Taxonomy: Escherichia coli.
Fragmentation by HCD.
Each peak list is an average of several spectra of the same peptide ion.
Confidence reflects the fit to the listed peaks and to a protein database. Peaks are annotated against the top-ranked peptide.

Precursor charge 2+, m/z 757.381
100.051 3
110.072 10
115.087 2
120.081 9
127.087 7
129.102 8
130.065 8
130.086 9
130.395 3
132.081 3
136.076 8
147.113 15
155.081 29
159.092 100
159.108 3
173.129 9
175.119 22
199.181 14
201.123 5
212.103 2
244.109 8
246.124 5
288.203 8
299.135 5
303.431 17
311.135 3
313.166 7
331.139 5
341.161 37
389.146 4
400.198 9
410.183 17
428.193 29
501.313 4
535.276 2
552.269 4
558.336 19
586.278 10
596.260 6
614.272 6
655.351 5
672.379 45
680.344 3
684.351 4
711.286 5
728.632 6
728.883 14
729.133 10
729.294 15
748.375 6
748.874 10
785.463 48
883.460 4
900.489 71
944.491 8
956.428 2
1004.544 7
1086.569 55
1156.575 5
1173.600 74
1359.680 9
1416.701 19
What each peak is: 175.12: y1 +R | 288.20: y2 +I | 501.31: y4 +NV | 558.34: y5 +G | 672.38: y6 +N | 785.46: y7 +I | 900.49: y8 +D | 1086.57: y9 +W | 1173.60: y10 +S | 1359.68: y11 +W | 680.34: y11^2 | 1416.70: y12 +G | 155.08: b2 +PG | 341.16: b3 +W | 428.19: b4 +S | 614.27: b5 +W | 729.29: b6 +D | 956.43: b8 +IN | 655.35: y6-NH3 | 883.46: y8-NH3 | 535.28: y9-NH3^2 | 1156.58: y10-NH3 | 410.18: b4-H2O | 596.26: b5-H2O | 711.29: b6-H2O | 127.09: a2 | 313.17: a3 | 400.20: a4 | 586.28: a5 | 748.38: precursor-H2O^2 | 748.87: precursor-NH3^2 | 244.11: int. GW | 331.14: int. GWS | 389.15: int. SWD | 159.09: imm. W
Putative IDs:
1) PGWSWDINGNVIR (firm)
Mods: none
Elemental formula: C69H100N20O19
Monoisotopic mass: 1512.7474 Da
Share of listed intensity explained: 79%
Bond coverage: 11 of 12